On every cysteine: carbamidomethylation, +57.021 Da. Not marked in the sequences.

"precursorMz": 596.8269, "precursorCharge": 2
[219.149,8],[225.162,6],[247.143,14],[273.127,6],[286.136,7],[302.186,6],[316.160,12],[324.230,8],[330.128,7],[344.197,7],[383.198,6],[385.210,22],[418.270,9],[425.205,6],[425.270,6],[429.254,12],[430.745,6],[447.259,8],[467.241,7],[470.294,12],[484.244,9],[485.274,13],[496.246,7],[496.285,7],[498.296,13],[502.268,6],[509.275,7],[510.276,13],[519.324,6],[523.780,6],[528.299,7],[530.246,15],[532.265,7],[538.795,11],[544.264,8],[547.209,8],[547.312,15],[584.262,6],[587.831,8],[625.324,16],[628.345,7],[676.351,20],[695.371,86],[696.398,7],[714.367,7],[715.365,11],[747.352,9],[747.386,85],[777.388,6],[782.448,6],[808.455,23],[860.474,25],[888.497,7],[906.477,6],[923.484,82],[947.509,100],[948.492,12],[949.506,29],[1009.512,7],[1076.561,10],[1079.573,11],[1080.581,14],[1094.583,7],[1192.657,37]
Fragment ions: {"509.275": "y5", "695.371": "y7 +VS", "808.455": "y8 +I", "923.484": "y9 +D", "1079.573": "y11 +GV", "385.210": "b4", "498.296": "b5 +I", "888.497": "b9", "344.197": "y4-H2O", "587.831": "p-H2O 2+", "1192.657": "p", "1080.581": "y11 iso1"}
Leading candidate: LGVDIVSFGGTK
How sure: 90%
PTMs: none; Molecular formula: C54H89N13O17; Theoretical neutral mass: 1191.6499 Da; Error: -9.0 ppm; Explained intensity: 32%; Bond coverage: 6 of 11; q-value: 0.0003
Another precursor seems to contribute: VFSLAEELASK, charge 2, m/z 597.32; its peaks: b2 247.143, y4 418.270, b4 447.259, y5 547.312, y6 676.351, y7 747.386, y8 860.474, y9 947.509, y10 1094.583

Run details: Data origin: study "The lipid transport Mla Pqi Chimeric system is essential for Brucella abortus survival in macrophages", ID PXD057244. The sample analysed here came from Brucella abortus. Recorded for this sample: material: cell lysate; extract: Strep-tag affinity pull-down of MpcA (MagStrep XT beads). Proteins were subjected to digestion with trypsin. Analysis was carried out on timsTOF Pro.